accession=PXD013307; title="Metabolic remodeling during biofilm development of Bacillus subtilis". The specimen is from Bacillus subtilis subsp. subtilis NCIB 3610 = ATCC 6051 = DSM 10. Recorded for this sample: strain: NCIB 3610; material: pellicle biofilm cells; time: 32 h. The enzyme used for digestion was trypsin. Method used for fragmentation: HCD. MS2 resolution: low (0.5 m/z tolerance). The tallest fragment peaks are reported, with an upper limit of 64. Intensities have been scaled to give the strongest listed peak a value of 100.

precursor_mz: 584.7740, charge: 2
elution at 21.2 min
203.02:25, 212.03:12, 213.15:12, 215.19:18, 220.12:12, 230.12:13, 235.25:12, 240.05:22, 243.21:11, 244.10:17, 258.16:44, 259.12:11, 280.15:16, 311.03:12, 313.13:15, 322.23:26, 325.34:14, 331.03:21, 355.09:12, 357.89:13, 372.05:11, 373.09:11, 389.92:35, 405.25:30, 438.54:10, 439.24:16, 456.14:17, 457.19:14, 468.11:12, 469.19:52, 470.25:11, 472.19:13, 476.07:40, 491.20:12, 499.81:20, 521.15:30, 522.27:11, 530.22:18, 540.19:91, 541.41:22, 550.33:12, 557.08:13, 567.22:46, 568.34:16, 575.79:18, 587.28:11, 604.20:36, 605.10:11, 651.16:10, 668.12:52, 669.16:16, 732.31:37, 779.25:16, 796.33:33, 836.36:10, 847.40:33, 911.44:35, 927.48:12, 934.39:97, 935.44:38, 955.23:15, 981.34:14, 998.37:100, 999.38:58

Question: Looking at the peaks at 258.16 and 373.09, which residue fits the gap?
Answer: The interval measures 114.93 and matches aspartate (D), residue mass 115.03.

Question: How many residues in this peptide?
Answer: Residues: 10.

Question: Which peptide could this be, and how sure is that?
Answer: AVSDQQAFM(ox)R (high)

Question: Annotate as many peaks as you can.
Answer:
230.12,a3
240.05,b3-H2O
258.16,b3
322.23,y2
355.09,b4-H2O
373.09,b4
456.14,y7 2+
469.19,y3
470.25,y3 iso1
499.81,y8 2+
540.19,y4
575.79,parent-H2O 2+
668.12,y5
669.16,y5 iso1
796.33,y6
847.40,b8
911.44,y7
981.34,y8-NH3
998.37,y8
999.38,y8 iso1

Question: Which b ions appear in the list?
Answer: b3, b4 and b8.